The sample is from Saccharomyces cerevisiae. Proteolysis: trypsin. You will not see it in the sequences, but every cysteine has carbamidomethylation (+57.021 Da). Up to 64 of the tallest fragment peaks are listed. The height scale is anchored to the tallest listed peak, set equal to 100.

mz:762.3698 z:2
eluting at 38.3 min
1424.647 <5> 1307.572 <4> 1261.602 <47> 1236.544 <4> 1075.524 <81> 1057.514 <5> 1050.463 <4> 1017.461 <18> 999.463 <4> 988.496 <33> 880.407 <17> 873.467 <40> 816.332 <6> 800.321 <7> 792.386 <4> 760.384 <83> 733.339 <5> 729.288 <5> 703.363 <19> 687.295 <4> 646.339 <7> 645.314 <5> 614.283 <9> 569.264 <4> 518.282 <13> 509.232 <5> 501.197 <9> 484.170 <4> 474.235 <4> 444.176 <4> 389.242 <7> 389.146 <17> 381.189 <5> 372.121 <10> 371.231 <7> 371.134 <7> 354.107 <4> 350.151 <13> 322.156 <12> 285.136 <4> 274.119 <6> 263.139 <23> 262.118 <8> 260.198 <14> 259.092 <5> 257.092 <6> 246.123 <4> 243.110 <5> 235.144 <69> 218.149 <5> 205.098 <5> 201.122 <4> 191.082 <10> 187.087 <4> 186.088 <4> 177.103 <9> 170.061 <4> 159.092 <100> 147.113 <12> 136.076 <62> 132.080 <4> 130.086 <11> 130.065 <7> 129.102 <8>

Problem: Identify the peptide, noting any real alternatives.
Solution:
- VYWSDIGGQEELK - almost certain, 99%

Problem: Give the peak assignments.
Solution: 129.102 y1-H2O, 130.086 y1-NH3, 136.076 imm. Y, 147.113 y1, 159.092 imm. W, 186.088 internal GQ, 235.144 a2, 243.110 internal GGQ, 246.123 internal WS-CO, 259.092 internal EE, 260.198 y2, 263.139 b2, 274.119 internal WS, 322.156 internal YW-CO, 350.151 internal YW, 371.134 internal WSD-H2O, 371.231 y3-H2O, 389.146 internal WSD, 389.242 y3, 444.176 internal GQEE, 518.282 y4, 646.339 y5, 703.363 y6, 760.384 y7, 873.467 y8, 988.496 y9, 1057.514 y10-H2O, 1075.524 y10, 1261.602 y11